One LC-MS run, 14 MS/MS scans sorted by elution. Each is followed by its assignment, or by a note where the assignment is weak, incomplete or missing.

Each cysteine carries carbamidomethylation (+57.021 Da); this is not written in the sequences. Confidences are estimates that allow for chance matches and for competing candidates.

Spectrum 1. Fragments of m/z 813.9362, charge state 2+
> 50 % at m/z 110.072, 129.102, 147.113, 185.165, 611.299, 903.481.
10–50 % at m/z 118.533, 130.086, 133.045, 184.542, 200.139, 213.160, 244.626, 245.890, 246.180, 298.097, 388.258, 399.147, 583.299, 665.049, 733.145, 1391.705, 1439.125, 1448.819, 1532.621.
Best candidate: VITCHLGNGSSLAAVK
Reliability: strong, 90%
Mass error: +1.2 ppm | Backbone bonds with an ion: 6 of 15 | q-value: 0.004
Peak annotations: immonium H (110.072), y1-H2O+ (129.102), y1-NH3+ (130.086), immonium C(cam) (133.045), y1+ (147.113), a2+ (185.165), b2+ (213.160), y2+ (246.180), internal CH (298.097), y4+ (388.258), internal TCH (399.147), a5+ (583.299), b5+ (611.299), y10+ (903.481)

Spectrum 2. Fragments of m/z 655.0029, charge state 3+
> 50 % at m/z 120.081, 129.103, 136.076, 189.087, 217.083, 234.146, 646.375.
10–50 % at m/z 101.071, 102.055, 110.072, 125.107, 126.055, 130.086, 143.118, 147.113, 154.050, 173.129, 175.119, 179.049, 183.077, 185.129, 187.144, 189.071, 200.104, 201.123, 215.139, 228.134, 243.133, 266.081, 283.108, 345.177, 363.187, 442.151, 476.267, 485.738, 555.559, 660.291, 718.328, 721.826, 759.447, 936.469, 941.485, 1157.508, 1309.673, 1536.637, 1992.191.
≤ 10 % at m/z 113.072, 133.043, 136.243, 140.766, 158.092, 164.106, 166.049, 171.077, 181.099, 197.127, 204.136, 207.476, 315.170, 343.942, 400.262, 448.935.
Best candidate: SEEGKTELENSIGILESK
Reliability: strong, 90%
Mass error: +3.8 ppm | Backbone bonds with an ion: 7 of 17 | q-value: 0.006
Peak annotations: immonium E (102.055), y1-H2O+ (129.103), y1-NH3+ (130.086), y1+ (147.113), a2+ (189.087), b2+ (217.083), y2+ (234.146), y3-H2O+ (345.177), y3+ (363.187), y4+ (476.267), y6+ (646.375), y7+ (759.447)

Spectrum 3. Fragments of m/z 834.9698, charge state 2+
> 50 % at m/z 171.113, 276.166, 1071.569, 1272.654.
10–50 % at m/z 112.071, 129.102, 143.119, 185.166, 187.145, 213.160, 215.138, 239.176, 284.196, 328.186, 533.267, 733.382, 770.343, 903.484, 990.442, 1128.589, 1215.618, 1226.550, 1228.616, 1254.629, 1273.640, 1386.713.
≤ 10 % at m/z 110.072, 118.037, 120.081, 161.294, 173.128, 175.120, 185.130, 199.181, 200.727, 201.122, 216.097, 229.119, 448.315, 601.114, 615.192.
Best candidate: VAIIGSGPAGLTVAADTR
Reliability: very strong, 99%
Mass error: +2.6 ppm | Backbone bonds with an ion: 11 of 17 | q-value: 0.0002
Peak annotations: a2+ (143.119), b2+ (171.113), internal TV-CO (173.128), y1+ (175.120), internal AI (185.130), internal LT-CO (187.145), internal TV (201.122), internal LT (215.138), y2+ (276.166), b3+ (284.196), y5+ (533.267), y7+ (733.382), y9+ (903.484), y11+ (1071.569), y12+ (1128.589), y13+ (1215.618), y14-H2O+ (1254.629), y14+ (1272.654)

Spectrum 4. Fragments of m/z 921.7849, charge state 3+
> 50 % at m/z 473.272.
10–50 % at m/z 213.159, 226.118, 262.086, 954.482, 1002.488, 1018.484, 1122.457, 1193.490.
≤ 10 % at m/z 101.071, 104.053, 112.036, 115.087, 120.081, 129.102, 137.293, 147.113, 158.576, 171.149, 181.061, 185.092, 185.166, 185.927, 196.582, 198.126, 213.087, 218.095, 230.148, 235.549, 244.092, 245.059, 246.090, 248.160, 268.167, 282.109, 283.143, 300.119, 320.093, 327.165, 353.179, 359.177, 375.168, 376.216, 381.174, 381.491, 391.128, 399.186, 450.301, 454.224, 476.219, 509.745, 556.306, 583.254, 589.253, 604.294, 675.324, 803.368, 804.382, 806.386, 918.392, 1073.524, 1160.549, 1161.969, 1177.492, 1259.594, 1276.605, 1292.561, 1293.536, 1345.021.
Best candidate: NM(+15.99)ITGAAQM(+15.99)DGAVLVVSAPDSVMPQTK
Reliability: very strong, 99%
Mass error: +1.4 ppm | Backbone bonds with an ion: 15 of 26 | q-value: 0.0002
Peak annotations: immonium Q (101.071), immonium M (104.053), y1-H2O+ (129.102), y1+ (147.113), internal PD-CO (185.092), internal VL-CO (185.166), internal PQ-CO (198.126), internal PD (213.087), internal VL (213.159), internal PQ (226.118), y2-H2O+ (230.148), internal DGA (244.092), b2-NH3+ (245.059), y2+ (248.160), b2+ (262.086), internal PDS-H2O (282.109), internal PDS (300.119), internal M(+15.99)DG (320.093), internal PQT (327.165), b3+ (375.168), y3+ (376.216), internal QM(+15.99)D (391.128), internal PDSV (399.186), y4+ (473.272), b4+ (476.219), b7+ (675.324), b8+ (803.368), y9+ (1002.488), y10+ (1073.524), b11+ (1122.457), y11+ (1160.549), b12+ (1193.490), b13+ (1292.561)

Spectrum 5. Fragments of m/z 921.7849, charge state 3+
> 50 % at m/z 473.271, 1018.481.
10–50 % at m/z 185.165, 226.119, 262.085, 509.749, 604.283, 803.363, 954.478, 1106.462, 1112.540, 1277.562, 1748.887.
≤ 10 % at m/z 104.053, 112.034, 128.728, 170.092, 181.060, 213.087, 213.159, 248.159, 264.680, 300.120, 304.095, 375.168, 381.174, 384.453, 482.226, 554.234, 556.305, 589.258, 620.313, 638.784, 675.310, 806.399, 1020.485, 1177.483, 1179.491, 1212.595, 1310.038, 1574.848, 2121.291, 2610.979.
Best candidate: NM(+15.99)ITGAAQMDGAVLVVSAPDSVM(+15.99)PQTK
Reliability: strong, 90%
Mass error: +1.4 ppm | Backbone bonds with an ion: 12 of 26 | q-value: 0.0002
Peak annotations: immonium M (104.053), internal VL-CO (185.165), internal PD (213.087), internal VL (213.159), internal PQ (226.119), y2+ (248.159), b2+ (262.085), internal PDS (300.120), internal MDG (304.095), b3+ (375.168), y4+ (473.271), y9++ (509.749), y5-CH4SO+ (556.305), b6+ (604.283), y5+ (620.313), b7+ (675.310), b8+ (803.363), y7+ (806.399), y9+ (1018.481), b11+ (1106.462), b12+ (1177.483)

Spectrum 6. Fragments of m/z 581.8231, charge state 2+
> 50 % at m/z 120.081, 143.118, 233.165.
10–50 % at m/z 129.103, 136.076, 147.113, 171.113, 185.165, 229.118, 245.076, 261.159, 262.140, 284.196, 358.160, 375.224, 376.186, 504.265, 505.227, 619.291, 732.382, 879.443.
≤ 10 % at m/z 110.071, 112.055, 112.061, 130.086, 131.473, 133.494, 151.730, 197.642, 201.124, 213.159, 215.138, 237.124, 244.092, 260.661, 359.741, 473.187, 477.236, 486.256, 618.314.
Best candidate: GIIFIDEIDK
Reliability: very strong, 99%
Mass error: +3.0 ppm | Backbone bonds with an ion: 8 of 9 | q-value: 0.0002
Peak annotations: immonium F (120.081), y1-H2O+ (129.103), y1-NH3+ (130.086), a2+ (143.118), y1+ (147.113), b2+ (171.113), internal ID-CO (201.124), internal ID (229.118), internal IF-CO (233.165), internal DE (245.076), internal IF (261.159), y2+ (262.140), b3+ (284.196), internal IDE (358.160), y3+ (375.224), internal FID (376.186), internal DEID (473.187), y4-H2O+ (486.256), y4+ (504.265), internal FIDE (505.227), y5+ (619.291), y6+ (732.382), y7+ (879.443)

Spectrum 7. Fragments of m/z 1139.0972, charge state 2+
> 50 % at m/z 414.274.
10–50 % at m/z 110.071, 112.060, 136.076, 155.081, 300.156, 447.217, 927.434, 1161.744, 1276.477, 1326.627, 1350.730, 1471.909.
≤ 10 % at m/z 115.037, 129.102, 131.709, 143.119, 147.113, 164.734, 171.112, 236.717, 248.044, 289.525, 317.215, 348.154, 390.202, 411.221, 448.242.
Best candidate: VAEFLETHPALESIYYPGLK
Reliability: strong, 90%
Mass error: +3.1 ppm | Backbone bonds with an ion: 7 of 19 | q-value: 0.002
Peak annotations: immonium H (110.071), y1-H2O+ (129.102), immonium Y (136.076), a2+ (143.119), y1+ (147.113), internal PG (155.081), b2+ (171.112), b3+ (300.156), y3+ (317.215), internal AEF (348.154), internal EFL (390.202), internal PALE (411.221), y4+ (414.274), b4+ (447.217), y12+ (1350.730)

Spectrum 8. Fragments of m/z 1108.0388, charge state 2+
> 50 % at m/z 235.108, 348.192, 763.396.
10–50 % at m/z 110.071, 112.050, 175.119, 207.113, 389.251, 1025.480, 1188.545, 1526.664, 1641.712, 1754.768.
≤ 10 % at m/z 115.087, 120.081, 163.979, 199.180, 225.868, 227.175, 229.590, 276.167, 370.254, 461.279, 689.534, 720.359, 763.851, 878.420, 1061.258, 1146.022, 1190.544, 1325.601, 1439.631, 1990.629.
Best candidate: SFLLLDSGGHYFDGTTDITR
Reliability: very strong, 99%
Mass error: +1.7 ppm | Backbone bonds with an ion: 14 of 19 | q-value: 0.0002
Peak annotations: immonium H (110.071), immonium F (120.081), y1+ (175.119), internal LL-CO (199.180), a2+ (207.113), internal LL (227.175), b2+ (235.108), y2+ (276.167), b3+ (348.192), y3+ (389.251), b4+ (461.279), y7+ (763.396), y14++ (763.851), y8+ (878.420), y9+ (1025.480), y10+ (1188.545), y11+ (1325.601), y13+ (1439.631), y14+ (1526.664), y15+ (1641.712), y16+ (1754.768)

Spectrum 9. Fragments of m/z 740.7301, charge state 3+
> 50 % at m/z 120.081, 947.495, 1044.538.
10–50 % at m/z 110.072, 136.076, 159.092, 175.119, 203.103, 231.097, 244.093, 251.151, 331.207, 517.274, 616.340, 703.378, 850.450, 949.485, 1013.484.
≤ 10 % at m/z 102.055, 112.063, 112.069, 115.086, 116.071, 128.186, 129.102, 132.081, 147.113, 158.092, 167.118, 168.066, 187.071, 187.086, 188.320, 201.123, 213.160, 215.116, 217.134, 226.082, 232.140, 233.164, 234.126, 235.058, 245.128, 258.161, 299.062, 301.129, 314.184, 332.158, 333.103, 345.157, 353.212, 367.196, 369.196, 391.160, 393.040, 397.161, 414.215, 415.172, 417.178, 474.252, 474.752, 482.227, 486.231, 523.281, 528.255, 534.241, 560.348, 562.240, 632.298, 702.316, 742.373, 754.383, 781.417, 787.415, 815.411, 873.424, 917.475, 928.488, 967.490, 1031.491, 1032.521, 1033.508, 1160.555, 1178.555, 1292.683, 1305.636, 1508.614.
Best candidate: RVEEMGIIFIDEIDKVASR
Reliability: strong, 90%
Mass error: +2.9 ppm | Backbone bonds with an ion: 6 of 18 | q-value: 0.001
Peak annotations: immonium E (102.055), immonium F (120.081), y1-NH3+ (158.092), y1+ (175.119), y2-NH3+ (245.128), y5+ (560.348), b6+ (702.316), y12++ (703.378), a7+ (787.415), b7+ (815.411), b8+ (928.488), y9+ (1032.521), y11+ (1292.683)
Probably mixed in: ENFILHYNFPPFSVGEVGR (3+), giving y2+ (232.140), b2+ (244.093), y3+ (331.207), b3+ (391.160), y5+ (517.274), y6+ (616.340), b6+ (754.383), y9+ (947.495), b8+ (1031.491), y10+ (1044.538), b9+ (1178.555)

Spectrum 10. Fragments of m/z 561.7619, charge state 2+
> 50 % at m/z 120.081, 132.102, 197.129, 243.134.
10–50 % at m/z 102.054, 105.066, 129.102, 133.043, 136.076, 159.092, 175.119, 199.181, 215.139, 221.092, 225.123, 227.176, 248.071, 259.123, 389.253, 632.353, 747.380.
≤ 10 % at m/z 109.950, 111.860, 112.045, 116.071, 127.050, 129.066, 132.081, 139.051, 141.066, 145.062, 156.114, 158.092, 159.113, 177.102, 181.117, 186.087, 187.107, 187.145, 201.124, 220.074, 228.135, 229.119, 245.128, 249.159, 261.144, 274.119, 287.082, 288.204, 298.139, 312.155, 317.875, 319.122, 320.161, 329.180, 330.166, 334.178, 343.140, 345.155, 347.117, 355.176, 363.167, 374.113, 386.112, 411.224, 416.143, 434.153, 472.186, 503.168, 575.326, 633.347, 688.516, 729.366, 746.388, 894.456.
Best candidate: no peptide assigned

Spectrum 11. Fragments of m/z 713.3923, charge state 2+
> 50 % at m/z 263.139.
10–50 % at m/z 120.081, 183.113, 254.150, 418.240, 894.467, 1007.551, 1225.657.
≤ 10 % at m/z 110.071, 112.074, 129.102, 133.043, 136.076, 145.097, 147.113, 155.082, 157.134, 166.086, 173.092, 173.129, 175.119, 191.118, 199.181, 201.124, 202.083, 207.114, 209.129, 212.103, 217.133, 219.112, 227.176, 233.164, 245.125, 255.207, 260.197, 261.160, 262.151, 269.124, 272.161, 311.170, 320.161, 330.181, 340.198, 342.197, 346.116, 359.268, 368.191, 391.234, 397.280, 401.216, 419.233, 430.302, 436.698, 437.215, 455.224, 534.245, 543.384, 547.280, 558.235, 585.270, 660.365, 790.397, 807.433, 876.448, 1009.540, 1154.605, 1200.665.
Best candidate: VTAFISFIEGVSR
Reliability: very strong, 99%
Mass error: +2.6 ppm | Backbone bonds with an ion: 10 of 12 | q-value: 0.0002
Peak annotations: immonium F (120.081), internal TA-CO (145.097), internal TA-H2O (155.082), internal TA (173.092), a2+ (173.129), y1+ (175.119), b2-H2O+ (183.113), internal AF-CO (191.118), b2+ (201.124), internal AF (219.112), internal FI-CO (233.164), y2-NH3+ (245.125), b3-H2O+ (254.150), internal FI (261.160), y2+ (262.151), b3+ (272.161), internal TAF (320.161), a4+ (391.234), b4-H2O+ (401.216), y4+ (418.240), b4+ (419.233), y5+ (547.280), y6+ (660.365), y7+ (807.433), y8-H2O+ (876.448), y8+ (894.467), y9+ (1007.551), y10+ (1154.605), y11+ (1225.657)

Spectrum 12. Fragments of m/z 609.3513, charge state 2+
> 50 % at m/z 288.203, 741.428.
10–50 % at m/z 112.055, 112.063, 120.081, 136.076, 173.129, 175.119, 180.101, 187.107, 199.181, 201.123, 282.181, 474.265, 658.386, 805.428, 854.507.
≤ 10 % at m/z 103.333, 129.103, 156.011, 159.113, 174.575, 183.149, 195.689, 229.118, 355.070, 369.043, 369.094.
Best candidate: VSLLM(+15.99)AIADLR
Reliability: very strong, 99%
Mass error: +2.5 ppm | Backbone bonds with an ion: 6 of 10 | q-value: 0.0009
Peak annotations: a2+ (159.113), internal SL-CO (173.129), y1+ (175.119), b2+ (187.107), internal SL (201.123), internal DL (229.118), b3-H2O+ (282.181), y2+ (288.203), y4+ (474.265), y6+ (658.386), y7-CH4SO+ (741.428), y7+ (805.428), y8-CH4SO+ (854.507)

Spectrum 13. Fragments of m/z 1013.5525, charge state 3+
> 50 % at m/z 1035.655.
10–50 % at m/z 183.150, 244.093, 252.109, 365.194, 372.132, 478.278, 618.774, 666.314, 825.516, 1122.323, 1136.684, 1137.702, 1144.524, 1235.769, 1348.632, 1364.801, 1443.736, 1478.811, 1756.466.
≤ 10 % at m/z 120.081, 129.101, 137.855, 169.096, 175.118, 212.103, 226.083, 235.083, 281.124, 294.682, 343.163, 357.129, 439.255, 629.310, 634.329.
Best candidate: NHIISSPDPNCIIVNEVTPLPIEVIVR
Reliability: strong, 90%
Mass error: +2.8 ppm | Backbone bonds with an ion: 10 of 26 | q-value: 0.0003
Peak annotations: y1+ (175.118), internal PN (212.103), internal NE-H2O (226.083), b2-NH3+ (235.083), internal NE (244.093), b2+ (252.109), internal VNE (343.163), b3+ (365.194), internal PNC (372.132), internal PIEV (439.255), b4+ (478.278), b6-H2O+ (634.329), b12-NH3++ (666.314), y7+ (825.516), y9+ (1035.655), y10+ (1136.684), y11+ (1235.769), b12+ (1348.632), y12+ (1364.801)

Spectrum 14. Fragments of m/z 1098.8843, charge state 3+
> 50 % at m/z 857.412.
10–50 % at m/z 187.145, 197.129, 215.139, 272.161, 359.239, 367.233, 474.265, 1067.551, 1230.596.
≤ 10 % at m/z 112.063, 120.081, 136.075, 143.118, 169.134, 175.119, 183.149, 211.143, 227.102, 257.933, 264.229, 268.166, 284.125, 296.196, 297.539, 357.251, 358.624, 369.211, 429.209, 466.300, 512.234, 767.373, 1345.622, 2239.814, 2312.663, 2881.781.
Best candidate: TLGIPVVAVVDTNCNPEGIDYPIPGNDDAIR
Reliability: strong, 90%
Mass error: +2.2 ppm | Backbone bonds with an ion: 9 of 30 | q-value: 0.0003
Peak annotations: immonium Y (136.075), y1+ (175.119), internal IP-CO (183.149), a2+ (187.145), b2-H2O+ (197.129), internal IP (211.143), b2+ (215.139), internal PE (227.102), internal GIP (268.166), b3+ (272.161), internal PEG (284.125), internal PVV (296.196), y3+ (359.239), b4-H2O+ (367.233), y8++ (429.209), internal PVVAV (466.300), y4+ (474.265), internal PEGID (512.234), y8+ (857.412), y10+ (1067.551), y11+ (1230.596), y12+ (1345.622)

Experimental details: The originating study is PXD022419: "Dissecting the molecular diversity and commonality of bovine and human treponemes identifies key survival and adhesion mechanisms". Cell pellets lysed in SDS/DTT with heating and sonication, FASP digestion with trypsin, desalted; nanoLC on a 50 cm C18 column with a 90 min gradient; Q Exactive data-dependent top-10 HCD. The protein sample was treated with trypsin for digestion. Mass spectrometer: Q Exactive.